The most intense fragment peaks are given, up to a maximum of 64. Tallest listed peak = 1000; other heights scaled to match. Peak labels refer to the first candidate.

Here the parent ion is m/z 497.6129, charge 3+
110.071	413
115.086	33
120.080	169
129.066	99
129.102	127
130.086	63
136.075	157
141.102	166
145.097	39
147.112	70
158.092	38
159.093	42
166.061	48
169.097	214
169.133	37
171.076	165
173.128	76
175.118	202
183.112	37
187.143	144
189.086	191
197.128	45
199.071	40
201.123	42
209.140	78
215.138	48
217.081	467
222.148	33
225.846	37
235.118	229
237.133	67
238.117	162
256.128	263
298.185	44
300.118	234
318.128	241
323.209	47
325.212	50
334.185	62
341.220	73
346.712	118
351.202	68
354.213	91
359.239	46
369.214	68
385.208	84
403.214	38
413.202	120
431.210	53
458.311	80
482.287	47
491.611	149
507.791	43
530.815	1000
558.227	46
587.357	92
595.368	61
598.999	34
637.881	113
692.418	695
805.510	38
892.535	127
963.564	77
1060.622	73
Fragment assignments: 175.118 [y1 +R], 359.239 [y3 +IA], 458.311 [y4 +V], 595.368 [y5 +H], 298.185 [y5++], 692.418 [y6 +P], 346.712 [y6++], 892.535 [y8 +SI], 963.564 [y9 +A], 482.287 [y9++], 1060.622 [y10 +P], 530.815 [y10++], 587.357 [y11++ +L], 637.881 [y12++ +T], 217.081 [b2 +TD], 318.128 [b3 +T], 431.210 [b4 +L], 158.092 [y1-NH3], 199.071 [b2-H2O], 300.118 [b3-H2O], 413.202 [b4-H2O], 189.086 [a2], 403.214 [a4], 491.611 [precursor-H2O+++], 141.102 [internal PA-CO], 169.097 [internal PA], 173.128 [internal SI-CO], 183.112 [internal SI-H2O], 187.143 [internal TL-CO], 197.128 [internal TL-H2O], 201.123 [internal SI], 209.140 [internal HV-CO], 215.138 [internal TL], 235.118 [internal PH], 237.133 [internal HV], 238.117 [internal PAS-H2O], 256.128 [internal PAS], 334.185 [internal PHV], 369.214 [internal LPAS], 110.071 [imm. H]
Putative IDs: {"TDTLPASIPHVIAR": "99%"}
Modifications: none; Precursor error: -5.6 ppm; Intensity explained: 79%; Protein's organism: Homo sapiens; Measured neutral mass: 1489.817 Da

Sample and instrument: The sample originates from Homo sapiens. PBAF (expressed in Expi293F cells) mixed 1:1 with acetylated nucleosome plus ADP-BeF3, cross-linked with DSS, acetone precipitated, reduced, alkylated, trypsin digested, C18 desalted; EASY-nLC, Q Exactive DDA, pLink2 analysis. Sample details: strain: Expi293F; material: purified recombinant PBAF complex bound to acetylated nucleosome; treatment: DSS cross-linking with ADP-BeF3. Enzymatic digestion was performed using trypsin. Acquisition: HCD on Q Exactive.